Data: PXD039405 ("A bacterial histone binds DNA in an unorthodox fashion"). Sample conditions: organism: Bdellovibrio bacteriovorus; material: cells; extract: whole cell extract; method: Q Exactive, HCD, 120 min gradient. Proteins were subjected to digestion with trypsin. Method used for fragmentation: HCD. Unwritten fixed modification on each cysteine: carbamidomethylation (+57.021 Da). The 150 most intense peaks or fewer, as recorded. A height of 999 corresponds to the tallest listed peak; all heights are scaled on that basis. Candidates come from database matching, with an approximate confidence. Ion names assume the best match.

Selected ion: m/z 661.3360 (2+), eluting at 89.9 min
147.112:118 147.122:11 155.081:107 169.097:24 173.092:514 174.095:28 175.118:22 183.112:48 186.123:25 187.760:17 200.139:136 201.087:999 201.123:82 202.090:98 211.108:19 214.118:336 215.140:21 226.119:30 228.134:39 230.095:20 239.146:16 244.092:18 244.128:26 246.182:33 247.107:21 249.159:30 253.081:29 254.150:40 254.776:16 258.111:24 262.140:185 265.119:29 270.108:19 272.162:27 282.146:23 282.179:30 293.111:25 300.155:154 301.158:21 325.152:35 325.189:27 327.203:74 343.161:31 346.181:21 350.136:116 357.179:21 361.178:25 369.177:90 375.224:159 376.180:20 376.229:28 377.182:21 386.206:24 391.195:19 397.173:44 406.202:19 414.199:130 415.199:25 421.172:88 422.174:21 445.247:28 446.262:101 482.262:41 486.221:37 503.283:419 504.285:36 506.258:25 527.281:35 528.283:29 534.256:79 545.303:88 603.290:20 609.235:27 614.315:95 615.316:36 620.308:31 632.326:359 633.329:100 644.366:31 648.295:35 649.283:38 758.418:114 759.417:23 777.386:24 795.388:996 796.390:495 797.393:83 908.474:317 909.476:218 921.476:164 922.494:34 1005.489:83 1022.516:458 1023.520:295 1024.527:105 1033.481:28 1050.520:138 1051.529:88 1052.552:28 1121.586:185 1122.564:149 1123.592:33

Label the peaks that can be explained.
147.112 is y1, 262.140 is y2, 375.224 is y3, 446.262 is y4, 503.283 is y5, 632.326 is y6, 795.388 is y7, 908.474 is y8, 1022.516 is y9, 1121.586 is y10, 201.087 is b2, 300.155 is b3, 414.199 is b4, 527.281 is b5, 244.128 is y2-H2O, 614.315 is y6-H2O, 1005.489 is y9-NH3, 282.146 is b3-H2O, 397.173 is b4-NH3, 173.092 is a2, 272.162 is a3, 386.206 is a4, 186.123 is int(VN-CO), 200.139 is int(NI-CO), 214.118 is int(VN), 228.134 is int(NI), 258.111 is int(EGA), 265.119 is int(YE-CO), 293.111 is int(YE), 325.152 is int(EVN-H2O), 327.203 is int(VNI), 343.161 is int(EVN), 350.136 is int(YEG), 357.179 is int(GALD), 391.195 is int(NIY), 421.172 is int(YEGA), 174.095 is a2 iso1, 202.090 is b2 iso1, 301.158 is b3 iso1, 376.229 is y3 iso1, 415.199 is b4 iso1, 422.174 is int(YEGA) iso1, 504.285 is y5 iso1, 615.316 is y6-H2O iso1, 633.329 is y6 iso1, 796.390 is y7 iso1, 797.393 is y7 iso2, 909.476 is y8 iso1, 1023.520 is y9 iso1, 1024.527 is y9 iso2

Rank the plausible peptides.
AEVNIYEGALDK (prob. 99%)

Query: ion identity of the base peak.
m/z 201.087, ion b2, the first 2 residues (AE), charge 1+.